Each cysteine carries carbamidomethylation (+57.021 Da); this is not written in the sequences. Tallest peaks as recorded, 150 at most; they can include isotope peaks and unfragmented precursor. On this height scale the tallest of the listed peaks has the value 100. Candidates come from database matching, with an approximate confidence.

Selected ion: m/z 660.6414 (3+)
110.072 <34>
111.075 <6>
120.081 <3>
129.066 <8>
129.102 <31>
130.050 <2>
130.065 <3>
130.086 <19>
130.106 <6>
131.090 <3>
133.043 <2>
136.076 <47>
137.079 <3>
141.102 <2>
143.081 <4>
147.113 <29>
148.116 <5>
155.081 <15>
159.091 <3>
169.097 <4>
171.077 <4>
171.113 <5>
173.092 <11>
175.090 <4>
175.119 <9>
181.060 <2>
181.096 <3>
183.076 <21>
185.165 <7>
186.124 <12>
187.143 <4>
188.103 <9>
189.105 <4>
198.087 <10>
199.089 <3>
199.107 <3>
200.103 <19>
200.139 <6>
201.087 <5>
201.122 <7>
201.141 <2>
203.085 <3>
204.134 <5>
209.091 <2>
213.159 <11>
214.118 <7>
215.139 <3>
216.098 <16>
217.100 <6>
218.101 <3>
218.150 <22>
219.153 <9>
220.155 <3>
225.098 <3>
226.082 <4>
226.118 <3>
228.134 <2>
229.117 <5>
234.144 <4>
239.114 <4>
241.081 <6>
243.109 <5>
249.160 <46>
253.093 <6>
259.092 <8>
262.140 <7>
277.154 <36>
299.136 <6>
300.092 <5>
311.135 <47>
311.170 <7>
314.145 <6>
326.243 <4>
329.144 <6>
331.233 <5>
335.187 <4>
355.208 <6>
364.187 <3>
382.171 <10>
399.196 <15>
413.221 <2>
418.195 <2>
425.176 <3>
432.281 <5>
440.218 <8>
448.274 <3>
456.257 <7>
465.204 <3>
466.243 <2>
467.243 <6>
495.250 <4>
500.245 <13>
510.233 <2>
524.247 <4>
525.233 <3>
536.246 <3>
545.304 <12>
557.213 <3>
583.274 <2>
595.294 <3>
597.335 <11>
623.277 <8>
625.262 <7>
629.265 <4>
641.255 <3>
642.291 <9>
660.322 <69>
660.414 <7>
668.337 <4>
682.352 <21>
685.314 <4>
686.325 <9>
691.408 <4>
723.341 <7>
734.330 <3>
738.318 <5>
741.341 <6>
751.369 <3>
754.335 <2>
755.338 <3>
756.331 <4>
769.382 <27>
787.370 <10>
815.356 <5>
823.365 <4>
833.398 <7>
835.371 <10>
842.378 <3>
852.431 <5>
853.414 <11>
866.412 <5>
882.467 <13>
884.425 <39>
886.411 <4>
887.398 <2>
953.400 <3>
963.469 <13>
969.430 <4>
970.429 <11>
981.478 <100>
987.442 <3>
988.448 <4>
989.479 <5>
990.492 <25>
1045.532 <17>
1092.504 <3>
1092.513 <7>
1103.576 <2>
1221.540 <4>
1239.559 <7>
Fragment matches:
147.113 y1+ +K
262.140 y2+ +D
399.196 y3+ +H
200.103 y3++
500.245 y4+ +T
686.325 y5+ +W
787.370 y6+ +T
884.425 y7+ +P
981.478 y8+ +P
1239.559 y10+ +EE
201.087 b2+ +EA
329.144 b3+ +Q
642.291 b6+ +AQN
129.102 y1-H2O+
130.086 y1-NH3+
866.412 y7-H2O+
963.469 y8-H2O+
1092.513 y9-H2O+
1221.540 y10-H2O+
183.076 b2-H2O+
311.135 b3-H2O+
382.171 b4-H2O+
510.233 b5-H2O+
625.262 b6-NH3+
723.341 b7-H2O+
173.092 a2+
171.113 int. PT-CO
181.096 int. PT-H2O
186.124 int. NV-CO
199.107 int. PT
201.122 int. VE-CO
214.118 int. NV
225.098 int. HD-CO
229.117 int. VE
239.114 int. TH
241.081 int. EE-H2O
243.109 int. QN
253.093 int. HD
259.092 int. EE
314.145 int. AQN
738.318 int. PTWTHD
110.072 immonium H
159.091 immonium W
111.075 immonium H isotope
131.090 y1-NH3+ isotope
148.116 y1+ isotope
Interpretation: EAQAQNVEEPPTWTHDK, very high, 99%
Elemental formula: C85H126N24O31
Calculated monoisotopic mass: 1978.9021 Da
Precursor mass error: +0.1 ppm
Share of listed intensity explained: 43%
From protein: RUN and FYVE domain-containing protein 2 isoform X1 (LOC118269556, A0A9R0D562)
Position in protein: 615-631
Neutral mass: 1978.902 Da
Order not shown by the fragments: E1-A2, A4-N6

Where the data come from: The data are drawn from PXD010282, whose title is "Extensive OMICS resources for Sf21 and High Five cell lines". Organisms in this study: Spodoptera frugiperda and Trichoplusia ni. Conditions of this sample: strain: Sf21; material: cells; extract: tryptic peptides, high pH reversed-phase prefractionated; method: MaxQuant Andromeda peak list, HCD FTMS. Digestion: trypsin. Peaks come from MaxQuant's processed lists, in which most multiply charged fragments are given as 1+.